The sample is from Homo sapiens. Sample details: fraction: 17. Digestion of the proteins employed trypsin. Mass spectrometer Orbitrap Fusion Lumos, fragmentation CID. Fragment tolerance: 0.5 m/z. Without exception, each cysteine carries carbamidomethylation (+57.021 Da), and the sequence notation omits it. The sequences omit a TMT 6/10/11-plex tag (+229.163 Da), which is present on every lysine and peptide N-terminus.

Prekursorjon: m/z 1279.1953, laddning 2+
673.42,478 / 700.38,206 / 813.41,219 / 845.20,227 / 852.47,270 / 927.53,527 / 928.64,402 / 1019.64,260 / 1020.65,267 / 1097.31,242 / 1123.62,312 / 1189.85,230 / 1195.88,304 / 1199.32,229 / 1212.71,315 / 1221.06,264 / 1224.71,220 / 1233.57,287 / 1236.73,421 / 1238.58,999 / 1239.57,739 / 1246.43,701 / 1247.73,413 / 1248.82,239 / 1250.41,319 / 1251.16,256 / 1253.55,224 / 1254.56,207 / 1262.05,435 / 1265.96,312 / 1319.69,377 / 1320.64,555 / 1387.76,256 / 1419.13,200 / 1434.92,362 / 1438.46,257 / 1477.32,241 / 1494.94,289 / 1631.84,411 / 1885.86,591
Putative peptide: TQQLLNPVDWNFAQPEAK
Probability: 0.90
Molecular formula: C111[13C]8H183N27[15N]2O33
Calculated monoisotopic mass: 2556.3742 Da
Mass error: +0.7 ppm
Backbone bonds with an ion: 7 of 17
Species: Homo sapiens
Assignments: 673.42 = y4+; 700.38 = b4+; 813.41 = b5+; 927.53 = b6+; 928.64 = b6+ 13C; 1019.64 = y7+; 1123.62 = b8+; 1238.58 = b9+; 1239.57 = b9+ 13C; 1319.69 = y9+